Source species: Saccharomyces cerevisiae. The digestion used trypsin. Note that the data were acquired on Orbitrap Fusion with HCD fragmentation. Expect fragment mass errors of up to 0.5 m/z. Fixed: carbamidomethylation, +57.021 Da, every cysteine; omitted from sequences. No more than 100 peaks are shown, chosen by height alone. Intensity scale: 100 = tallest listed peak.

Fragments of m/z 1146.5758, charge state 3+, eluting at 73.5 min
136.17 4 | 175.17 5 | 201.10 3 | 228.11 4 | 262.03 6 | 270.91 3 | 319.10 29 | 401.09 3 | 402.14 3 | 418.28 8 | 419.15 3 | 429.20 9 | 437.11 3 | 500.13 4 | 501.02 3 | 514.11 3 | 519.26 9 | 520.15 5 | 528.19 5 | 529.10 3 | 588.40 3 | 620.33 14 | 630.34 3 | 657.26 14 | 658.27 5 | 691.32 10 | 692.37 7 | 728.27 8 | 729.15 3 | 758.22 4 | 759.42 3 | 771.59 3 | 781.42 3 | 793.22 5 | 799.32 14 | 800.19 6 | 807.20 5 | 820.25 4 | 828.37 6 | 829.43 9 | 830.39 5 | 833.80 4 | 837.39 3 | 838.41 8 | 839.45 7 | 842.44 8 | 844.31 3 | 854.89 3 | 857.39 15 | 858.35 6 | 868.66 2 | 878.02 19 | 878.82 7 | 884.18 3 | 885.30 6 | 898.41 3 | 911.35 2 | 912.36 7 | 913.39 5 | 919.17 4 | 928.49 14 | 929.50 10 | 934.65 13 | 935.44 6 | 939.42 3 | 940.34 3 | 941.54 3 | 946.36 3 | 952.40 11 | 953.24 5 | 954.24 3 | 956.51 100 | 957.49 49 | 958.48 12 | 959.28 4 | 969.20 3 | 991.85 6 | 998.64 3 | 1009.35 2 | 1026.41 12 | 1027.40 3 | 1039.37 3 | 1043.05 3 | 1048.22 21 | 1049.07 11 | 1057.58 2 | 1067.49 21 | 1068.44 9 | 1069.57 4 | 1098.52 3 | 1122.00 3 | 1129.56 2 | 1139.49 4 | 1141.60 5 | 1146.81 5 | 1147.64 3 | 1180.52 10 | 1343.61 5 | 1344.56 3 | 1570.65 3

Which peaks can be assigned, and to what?
175.17 is y1 | 262.03 is y2 | 319.10 is y3 | 418.28 is y4 | 519.26 is y5 | 620.33 is y6 | 691.32 is y7 | 838.41 is y8 | 952.40 is y9 | 1067.49 is y10 | 1180.52 is y11 | 1343.61 is y12 | 857.39 is b8 | 429.20 is b8++ | 956.51 is b9 | 934.65 is b19++ | 1048.22 is b21++ | 1129.56 is b22++ | 939.42 is b9-NH3 | 829.43 is a8 | 928.49 is a9 | 878.02 is b18++ or y16++ | 136.17 is imm(Y) | 419.15 is y4 isotope | 858.35 is b8 isotope | 953.24 is y9 isotope | 957.49 is b9 isotope | 1068.44 is y10 isotope | 1344.56 is y12 isotope

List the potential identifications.
RTLESGNVVPGGGCVEAALNIYLDNFATTVGSR [99%]

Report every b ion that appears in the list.
b8, b9, b19, b21 and b22.

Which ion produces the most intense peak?
For m/z 956.51, the assignment is b9: the first 9 residues (RTLESGNVV), charge 1+.